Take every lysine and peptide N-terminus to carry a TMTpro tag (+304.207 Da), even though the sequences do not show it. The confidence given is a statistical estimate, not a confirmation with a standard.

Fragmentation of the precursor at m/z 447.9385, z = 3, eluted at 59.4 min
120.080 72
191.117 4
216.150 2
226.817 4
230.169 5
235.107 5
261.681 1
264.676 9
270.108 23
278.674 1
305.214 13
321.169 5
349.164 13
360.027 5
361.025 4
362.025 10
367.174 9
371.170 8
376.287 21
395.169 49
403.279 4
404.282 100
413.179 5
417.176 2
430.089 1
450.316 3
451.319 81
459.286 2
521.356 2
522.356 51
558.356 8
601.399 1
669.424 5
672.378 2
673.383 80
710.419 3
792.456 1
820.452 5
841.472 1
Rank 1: VPGDFAK
Match confidence: 99%
Calculated monoisotopic mass: 1340.7949 Da | Precursor mass error: -0.9 ppm | Intensity explained: 75% | Cleavages seen: 6 of 6 | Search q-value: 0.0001 | Observed mass: 1340.794 Da | Order not fixed by the main ion series: none
Fragment assignments:
m/z 120.080: imm(F)
m/z 261.681: y2(2+)
m/z 270.108: int. PGD
m/z 305.214: tag ion
m/z 376.287: a1
m/z 404.282: b1
m/z 417.176: int. PGDF
m/z 451.319: y1
m/z 522.356: y2
m/z 558.356: b3
m/z 669.424: y3
m/z 673.383: b4
m/z 792.456: a5
m/z 820.452: b5
m/z 841.472: y5

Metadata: Digested with trypsin. Analysis was carried out on Orbitrap Fusion Lumos.